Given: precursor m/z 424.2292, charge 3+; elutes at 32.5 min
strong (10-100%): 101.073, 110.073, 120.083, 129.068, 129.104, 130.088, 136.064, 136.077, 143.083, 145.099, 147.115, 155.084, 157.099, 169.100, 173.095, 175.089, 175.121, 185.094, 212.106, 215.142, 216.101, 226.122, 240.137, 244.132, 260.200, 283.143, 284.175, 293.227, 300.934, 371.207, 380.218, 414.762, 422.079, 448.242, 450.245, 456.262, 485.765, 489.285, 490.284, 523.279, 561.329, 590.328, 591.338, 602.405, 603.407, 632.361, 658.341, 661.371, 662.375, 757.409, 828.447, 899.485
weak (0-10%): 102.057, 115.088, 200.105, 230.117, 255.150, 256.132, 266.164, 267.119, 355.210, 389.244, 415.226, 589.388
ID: AGATAAAVW[+15.9949]TAHK (0.90)
PTMs: oxidation on W9; Molecular formula: C56H87N17O17; Error: +15.1 ppm; Cleavages seen: 11 of 12; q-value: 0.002; Neutral mass: 1269.666 Da; Residues the ladder does not order: A1-G2
Fragment ions:
- 147.115: y1
- 284.175: y2
- 355.210: y3
- 456.262: y4
- 658.341: y5
- 757.409: y6
- 828.447: y7
- 899.485: y8
- 450.245: y8 2+
- 485.765: y9 2+
- 129.068: b2
- 200.105: b3
- 129.104: y1-H2O
- 130.088: y1-NH3
- 266.164: y2-H2O
- 283.143: b4-H2O
- 101.073: a2
- 212.106: int GAT-H2O
- 226.122: int ATA-H2O
- 230.117: int GAT
- 244.132: int ATA
- 110.073: imm. H

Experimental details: Experimental condition: material: bacterial cells; medium: meat simulation medium; time: exponential growth phase. The protease used was trypsin. Fragment spectra were generated by HCD and measured on Q Exactive HF-X.